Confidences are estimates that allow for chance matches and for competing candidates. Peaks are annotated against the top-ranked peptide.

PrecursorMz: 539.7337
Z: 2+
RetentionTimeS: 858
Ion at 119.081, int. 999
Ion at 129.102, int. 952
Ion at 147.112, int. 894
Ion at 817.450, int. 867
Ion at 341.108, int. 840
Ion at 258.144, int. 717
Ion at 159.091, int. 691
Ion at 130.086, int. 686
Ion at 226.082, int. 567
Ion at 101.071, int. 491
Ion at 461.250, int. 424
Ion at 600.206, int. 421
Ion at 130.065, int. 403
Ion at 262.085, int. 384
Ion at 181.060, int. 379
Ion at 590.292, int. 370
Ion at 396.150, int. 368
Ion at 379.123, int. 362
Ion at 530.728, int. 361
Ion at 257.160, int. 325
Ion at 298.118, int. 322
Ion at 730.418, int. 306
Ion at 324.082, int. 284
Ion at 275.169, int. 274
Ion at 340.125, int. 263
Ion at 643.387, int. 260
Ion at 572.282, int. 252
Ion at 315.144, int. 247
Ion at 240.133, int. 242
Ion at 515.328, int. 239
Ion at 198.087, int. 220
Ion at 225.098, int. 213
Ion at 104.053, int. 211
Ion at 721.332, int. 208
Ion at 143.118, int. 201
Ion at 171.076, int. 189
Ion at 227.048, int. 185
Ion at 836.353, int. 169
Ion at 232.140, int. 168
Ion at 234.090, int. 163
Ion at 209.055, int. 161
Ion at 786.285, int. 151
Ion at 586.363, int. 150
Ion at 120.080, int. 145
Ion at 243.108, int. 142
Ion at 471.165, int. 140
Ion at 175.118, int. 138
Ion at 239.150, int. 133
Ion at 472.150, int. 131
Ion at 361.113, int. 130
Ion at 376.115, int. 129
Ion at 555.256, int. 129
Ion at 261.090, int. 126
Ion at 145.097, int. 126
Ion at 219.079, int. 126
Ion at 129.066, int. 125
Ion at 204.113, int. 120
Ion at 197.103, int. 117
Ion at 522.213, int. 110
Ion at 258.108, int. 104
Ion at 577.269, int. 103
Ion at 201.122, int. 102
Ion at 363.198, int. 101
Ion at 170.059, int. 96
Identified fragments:
101.071  a(1)
104.053  Imm-M
129.102  y(1)-H2O
130.086  y(1)-NH3
147.112  y(1)
159.091  Imm-W
225.098  b(2)-H2O
226.082  b(2)-NH3
243.108  b(2)
257.160  y(2)-H2O
258.144  y(2)-NH3
261.090  int(ME)
275.169  y(2)
315.144  int(WQ)
340.125  b(3)-H2O
341.108  b(3)-NH3
376.115  int(DME)
461.250  y(3)
471.165  b(4)-H2O
472.150  b(4)-NH3
530.728  precursor-H2O++
572.282  y(4)-H2O
590.292  y(4)
600.206  b(5)-H2O
721.332  y(5)
786.285  b(6)-H2O
836.353  y(6)
Proposed peptides: {"QNDMEWQK": "99%"}
PTMs: none | Molecular formula: C45H67N13O16S | Theoretical neutral mass: 1077.4549 Da | Matched intensity: 54% | Bond coverage: 6 of 7 | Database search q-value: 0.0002 | Protein match: Plasma protease C1 inhibitor (LOC106602690, A0A1S3RGH0) | Position in protein: 98-105 | Protein's organism: Salmo salar | Precursor neutral mass: 1077.453 Da | Stretches of unproven order: Q1-N2

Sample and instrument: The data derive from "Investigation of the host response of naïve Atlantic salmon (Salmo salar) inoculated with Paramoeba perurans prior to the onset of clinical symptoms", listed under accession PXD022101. Sample from Salmo salar. Naive Atlantic salmon were challenged with the amoeba Paramoeba perurans, the cause of amoebic gill disease, and gill and serum were sampled from unchallenged controls and at 2, 3, 4, 7, 9, 11 and 14 days post-inoculation (four fish per timepoint). Label-free proteomics compared each timepoint with naive controls to characterise the early host immune response. This deposit holds serum runs only. The sample: material: blood serum. Proteins were digested with trypsin. Spectra were recorded on Q Exactive using HCD fragmentation.